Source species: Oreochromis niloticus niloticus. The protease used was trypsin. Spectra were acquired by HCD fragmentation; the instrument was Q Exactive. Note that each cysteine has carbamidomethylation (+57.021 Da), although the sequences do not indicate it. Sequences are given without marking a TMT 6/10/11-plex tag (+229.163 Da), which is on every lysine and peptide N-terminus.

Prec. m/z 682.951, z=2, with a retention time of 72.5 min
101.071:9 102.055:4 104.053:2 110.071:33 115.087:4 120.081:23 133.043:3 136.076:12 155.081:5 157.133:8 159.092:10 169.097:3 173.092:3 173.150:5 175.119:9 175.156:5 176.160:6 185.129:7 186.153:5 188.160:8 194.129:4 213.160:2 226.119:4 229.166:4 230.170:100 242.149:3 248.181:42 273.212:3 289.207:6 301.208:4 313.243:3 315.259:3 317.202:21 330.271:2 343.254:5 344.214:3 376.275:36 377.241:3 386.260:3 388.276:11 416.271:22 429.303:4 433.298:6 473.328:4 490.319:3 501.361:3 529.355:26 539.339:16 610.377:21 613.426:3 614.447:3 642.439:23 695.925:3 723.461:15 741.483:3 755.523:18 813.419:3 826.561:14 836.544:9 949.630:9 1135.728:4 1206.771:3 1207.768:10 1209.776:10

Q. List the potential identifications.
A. SVLLLAYK - 0.99

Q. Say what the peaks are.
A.
376.275,y1
539.339,y2
610.377,y3
723.461,y4
836.544,y5
949.630,y6
317.202,b1
416.271,b2
529.355,b3
642.439,b4
755.523,b5
826.561,b6
289.207,a1
388.276,a2
501.361,a3
614.447,a4
136.076,imm(Y)
230.170,whole tag

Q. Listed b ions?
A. b1, b2, b3, b4, b5 and b6.

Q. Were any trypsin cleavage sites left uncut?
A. Count: 0.